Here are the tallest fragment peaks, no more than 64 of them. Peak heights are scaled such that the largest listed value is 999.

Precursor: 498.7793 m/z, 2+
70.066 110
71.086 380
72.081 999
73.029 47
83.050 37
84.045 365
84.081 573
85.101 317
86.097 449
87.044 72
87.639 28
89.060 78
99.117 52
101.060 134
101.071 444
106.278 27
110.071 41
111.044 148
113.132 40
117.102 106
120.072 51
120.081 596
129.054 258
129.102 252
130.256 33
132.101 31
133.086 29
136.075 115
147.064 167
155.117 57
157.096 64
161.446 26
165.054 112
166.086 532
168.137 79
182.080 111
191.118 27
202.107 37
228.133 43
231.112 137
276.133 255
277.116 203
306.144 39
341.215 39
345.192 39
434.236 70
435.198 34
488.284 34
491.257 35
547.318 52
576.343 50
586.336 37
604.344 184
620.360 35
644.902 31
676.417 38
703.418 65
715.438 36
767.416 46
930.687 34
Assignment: KSFAIGVQF (confidence 0.99)
Modified residues: none
Molecular formula: C48H73N11O12
Precursor error: +0.0 ppm
Protein match: Solute carrier organic anion transporter family member 2A1 (SLCO2A1, Q92959)
Species: Homo sapiens
Peak identities: 72.081 = Imm-V, 84.045 = Imm-Q-NH3, 84.081 = Imm-K-NH3, 86.097 = Imm-L/I, 101.071 = Imm-Q, 120.081 = Imm-F, 166.086 = y_1, 276.133 = y_2-H2O, 277.116 = y_2-NH3, 306.144 = int. SFA, 341.215 = int. AIGV, 345.192 = b_3-H2O, 434.236 = b_4, 547.318 = b_5, 586.336 = b_6-H2O, 604.344 = b_6, 703.418 = b_7

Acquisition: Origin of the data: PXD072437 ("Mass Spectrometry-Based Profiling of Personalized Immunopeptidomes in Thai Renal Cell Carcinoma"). Sample: Homo sapiens. Experimental condition: material: kidney tumour tissue; clinical group: renal cell carcinoma; extract: HLA class I immunopeptides (W6/32 immunoprecipitation); fraction: 6. The peptides were measured without protease digestion. Mass spectrometer used: Q Exactive HF.